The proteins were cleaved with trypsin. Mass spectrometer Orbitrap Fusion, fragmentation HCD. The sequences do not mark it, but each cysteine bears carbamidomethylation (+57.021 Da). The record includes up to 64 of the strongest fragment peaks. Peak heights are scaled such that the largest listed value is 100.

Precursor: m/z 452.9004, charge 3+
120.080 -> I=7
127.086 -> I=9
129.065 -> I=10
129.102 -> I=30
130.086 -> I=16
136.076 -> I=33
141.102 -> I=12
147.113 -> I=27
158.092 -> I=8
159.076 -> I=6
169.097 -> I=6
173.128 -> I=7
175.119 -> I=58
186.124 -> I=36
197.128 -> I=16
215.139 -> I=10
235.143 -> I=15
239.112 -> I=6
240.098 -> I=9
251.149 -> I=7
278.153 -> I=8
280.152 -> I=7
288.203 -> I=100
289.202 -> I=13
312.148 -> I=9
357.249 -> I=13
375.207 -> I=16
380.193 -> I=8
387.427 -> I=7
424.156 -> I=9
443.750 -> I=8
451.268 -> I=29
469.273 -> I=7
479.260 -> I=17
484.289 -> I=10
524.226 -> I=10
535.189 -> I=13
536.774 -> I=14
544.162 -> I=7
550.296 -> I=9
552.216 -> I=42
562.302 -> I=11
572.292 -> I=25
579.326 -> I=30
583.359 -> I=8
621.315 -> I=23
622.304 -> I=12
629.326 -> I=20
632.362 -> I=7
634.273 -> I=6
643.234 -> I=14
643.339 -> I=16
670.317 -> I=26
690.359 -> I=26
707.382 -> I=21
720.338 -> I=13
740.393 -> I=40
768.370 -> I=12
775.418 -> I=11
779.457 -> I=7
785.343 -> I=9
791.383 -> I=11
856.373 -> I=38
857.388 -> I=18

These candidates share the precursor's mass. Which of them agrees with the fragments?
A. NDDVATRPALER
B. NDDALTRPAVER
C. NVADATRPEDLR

Option C.

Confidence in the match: near certain, 99%
Peak assignments: y1-17 at 158.092 | y1 at 175.119 | a2 at 186.124 | y2 at 288.203 | y8(2+) at 479.260 | y9(2+) at 536.774 | y10(2+) at 572.292 | y5 at 629.326